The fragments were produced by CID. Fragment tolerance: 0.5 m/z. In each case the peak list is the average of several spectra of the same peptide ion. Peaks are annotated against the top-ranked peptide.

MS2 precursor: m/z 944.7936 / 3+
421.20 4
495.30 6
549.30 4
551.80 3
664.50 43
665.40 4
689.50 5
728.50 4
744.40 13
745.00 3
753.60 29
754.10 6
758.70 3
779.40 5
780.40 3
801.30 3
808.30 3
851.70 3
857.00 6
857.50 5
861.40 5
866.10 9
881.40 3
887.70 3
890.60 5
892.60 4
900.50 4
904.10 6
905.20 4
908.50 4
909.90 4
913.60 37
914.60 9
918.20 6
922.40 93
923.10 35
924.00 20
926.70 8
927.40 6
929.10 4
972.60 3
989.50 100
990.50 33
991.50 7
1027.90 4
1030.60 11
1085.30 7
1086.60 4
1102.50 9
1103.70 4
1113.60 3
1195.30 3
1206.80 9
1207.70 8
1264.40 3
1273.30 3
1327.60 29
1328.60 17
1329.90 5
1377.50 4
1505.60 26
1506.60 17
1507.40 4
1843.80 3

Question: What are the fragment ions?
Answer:
  549.30 y4
  779.40 y6
  989.50 y8
  495.30 y8++
  1102.50 y9
  551.80 y9++
  1327.60 y11
  664.50 y11++
  728.50 y12++
  1206.80 y20++
  421.20 b3
  1377.50 b11
  689.50 b11++
  1505.60 b12
  753.60 b12++
  866.10 b14++
  1843.80 b15
  922.40 b15++
  744.40 b12-H2O++
  913.60 b15-H2O++
  780.40 y6 M+1
  990.50 y8 M+1
  1103.70 y9 M+1
  1328.60 y11 M+1
  1506.60 b12 M+1

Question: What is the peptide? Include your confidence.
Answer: TYRPGIYM(ox)DYTQPQIPIDDFINR
Confidence: firm
Lower-ranked matches: none found